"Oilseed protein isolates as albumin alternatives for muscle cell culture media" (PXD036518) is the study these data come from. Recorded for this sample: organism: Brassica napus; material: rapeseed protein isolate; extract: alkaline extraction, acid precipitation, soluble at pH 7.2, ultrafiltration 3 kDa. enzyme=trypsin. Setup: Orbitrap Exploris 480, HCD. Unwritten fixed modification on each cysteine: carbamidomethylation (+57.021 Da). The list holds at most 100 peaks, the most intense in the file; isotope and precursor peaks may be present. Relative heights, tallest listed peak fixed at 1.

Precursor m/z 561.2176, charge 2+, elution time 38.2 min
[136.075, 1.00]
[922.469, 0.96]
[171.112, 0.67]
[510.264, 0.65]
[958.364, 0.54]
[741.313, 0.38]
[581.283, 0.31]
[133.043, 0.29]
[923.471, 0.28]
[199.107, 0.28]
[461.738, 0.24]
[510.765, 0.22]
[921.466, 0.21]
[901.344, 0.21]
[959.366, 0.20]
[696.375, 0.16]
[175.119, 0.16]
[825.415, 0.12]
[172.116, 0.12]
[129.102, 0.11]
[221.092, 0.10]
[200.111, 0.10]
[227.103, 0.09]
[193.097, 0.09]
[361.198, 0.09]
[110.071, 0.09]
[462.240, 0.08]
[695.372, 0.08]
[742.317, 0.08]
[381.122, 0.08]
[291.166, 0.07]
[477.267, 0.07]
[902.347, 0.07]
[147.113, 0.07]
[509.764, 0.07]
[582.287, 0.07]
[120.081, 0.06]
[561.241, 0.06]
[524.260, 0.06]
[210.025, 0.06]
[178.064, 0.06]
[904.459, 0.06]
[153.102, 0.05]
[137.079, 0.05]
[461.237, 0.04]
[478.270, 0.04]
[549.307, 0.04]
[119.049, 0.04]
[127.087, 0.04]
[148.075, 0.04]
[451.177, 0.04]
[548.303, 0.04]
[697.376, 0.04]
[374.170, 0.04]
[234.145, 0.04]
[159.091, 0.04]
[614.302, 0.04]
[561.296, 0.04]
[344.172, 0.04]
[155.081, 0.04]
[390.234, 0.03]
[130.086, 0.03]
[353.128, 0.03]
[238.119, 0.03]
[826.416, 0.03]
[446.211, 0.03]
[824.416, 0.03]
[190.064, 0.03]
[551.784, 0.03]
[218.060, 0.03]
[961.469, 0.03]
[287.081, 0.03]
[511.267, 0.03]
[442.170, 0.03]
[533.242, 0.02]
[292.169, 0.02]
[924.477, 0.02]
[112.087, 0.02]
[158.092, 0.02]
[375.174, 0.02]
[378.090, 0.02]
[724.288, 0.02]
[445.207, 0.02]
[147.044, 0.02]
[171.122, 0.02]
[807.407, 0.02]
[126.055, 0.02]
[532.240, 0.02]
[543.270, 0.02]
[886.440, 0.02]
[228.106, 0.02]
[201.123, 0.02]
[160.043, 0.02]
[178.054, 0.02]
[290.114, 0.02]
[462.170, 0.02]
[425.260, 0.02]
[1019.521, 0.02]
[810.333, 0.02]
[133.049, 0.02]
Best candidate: YGCCGYWR (confident)
Chemical formula: C49H64N14O13S2; Calculated monoisotopic mass: 1120.4219 Da; Precursor error: -1.1 ppm; Explained intensity: 38%; Cleavages seen: 7 of 7; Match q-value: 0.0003; Measured neutral mass: 1120.421 Da; Order taken from the database: none
Peak identities: imm(R-NH3) 112.087; imm(C(cam)) 133.043; imm(Y) 136.075; imm(Y) M+1 137.079; y1-NH3 158.092; imm(W) 159.091; y1 175.119; a2 193.097; b2 221.092; y2-NH3 344.172; a3 353.128; y2 361.198; GCC internal 378.090; b3 381.122; y6(2+) 451.177; y3 524.260; y4 581.283; y4 M+1 582.287; y5-NH3 724.288; y5 741.313; y5 M+1 742.317; y6 901.344; y6 M+1 902.347; y7 958.364; y7 M+1 959.366
Likely also present: TPPEFASVGSK (2+), giving y1 147.113; b2 199.107; y2 234.145; y3 291.166; y4 390.234; y5 477.267; y6 548.303; y7 695.372; y8 824.416; y9 921.466